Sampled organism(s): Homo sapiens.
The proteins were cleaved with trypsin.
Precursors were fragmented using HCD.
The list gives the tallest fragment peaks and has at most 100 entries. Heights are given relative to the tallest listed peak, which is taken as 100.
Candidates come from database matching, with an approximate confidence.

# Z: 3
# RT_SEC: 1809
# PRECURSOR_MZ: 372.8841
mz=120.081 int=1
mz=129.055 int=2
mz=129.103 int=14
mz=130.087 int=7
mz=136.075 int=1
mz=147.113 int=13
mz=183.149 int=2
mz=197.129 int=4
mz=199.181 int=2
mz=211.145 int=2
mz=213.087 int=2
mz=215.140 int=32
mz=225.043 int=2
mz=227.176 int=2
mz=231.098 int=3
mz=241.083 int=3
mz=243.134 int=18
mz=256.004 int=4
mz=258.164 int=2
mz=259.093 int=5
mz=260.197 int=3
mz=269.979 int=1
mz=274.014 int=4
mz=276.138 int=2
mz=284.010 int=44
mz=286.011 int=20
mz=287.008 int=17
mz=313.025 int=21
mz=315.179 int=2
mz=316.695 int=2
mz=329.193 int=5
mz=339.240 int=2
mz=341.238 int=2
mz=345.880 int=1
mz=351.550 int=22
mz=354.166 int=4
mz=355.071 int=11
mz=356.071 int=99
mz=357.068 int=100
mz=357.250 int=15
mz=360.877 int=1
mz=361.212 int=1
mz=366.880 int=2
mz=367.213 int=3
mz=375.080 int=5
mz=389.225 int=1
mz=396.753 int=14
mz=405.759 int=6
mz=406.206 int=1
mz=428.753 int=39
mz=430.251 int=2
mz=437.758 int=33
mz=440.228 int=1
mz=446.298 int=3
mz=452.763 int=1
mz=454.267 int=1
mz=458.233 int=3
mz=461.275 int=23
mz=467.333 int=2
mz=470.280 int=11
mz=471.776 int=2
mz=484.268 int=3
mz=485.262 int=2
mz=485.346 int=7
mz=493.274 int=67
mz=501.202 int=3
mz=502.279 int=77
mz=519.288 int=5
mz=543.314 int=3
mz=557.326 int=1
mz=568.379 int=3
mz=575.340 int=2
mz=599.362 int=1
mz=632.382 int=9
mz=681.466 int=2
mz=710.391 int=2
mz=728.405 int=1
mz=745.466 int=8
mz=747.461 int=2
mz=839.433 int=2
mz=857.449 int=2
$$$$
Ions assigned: 502.279 (y8++), 493.274 (y8-H2O++), 428.753 (y7-H2O++), 437.758 (y7++), 215.140 (a2), 351.550 (precursor-CH4SO+++), 243.134 (b2), 357.250 (y3), 129.103 (y1-H2O), 147.113 (y1), 470.280 (y8-CH4SO++), 632.382 (y5), 745.466 (y6), 130.087 (y1-NH3), 485.346 (y4), 405.759 (y7-CH4SO++), 259.093 (int. EE), 354.166 (b3-H2O), 231.098 (int. EE-CO), 260.197 (y2), 367.213 (precursor-H2O+++ isotope), 241.083 (int. EE-H2O), 485.262 (b4), 366.880 (precursor-H2O+++), 839.433 (b7-H2O), 316.695 (y5++), 339.240 (y3-H2O), 681.466 (y6-CH4SO), 276.138 (int. M(+15.99)K), 467.333 (y4-H2O), 211.145 (int. PL), 857.449 (b7), 183.149 (int. PL-CO), 389.225 (int. LM(+15.99)K)
Likeliest peptide: LEELM(+15.99)KPLK
Posterior probability: 0.99
Chemical formula: C50H89N11O15S | Theoretical neutral mass: 1115.6260 Da | Bond coverage: 8 of 8 | Source protein: Splicing factor, suppressor of white-apricot homolog (SFSWAP, Q12872) | Protein's organism: Homo sapiens | Residues whose order the peaks leave open: none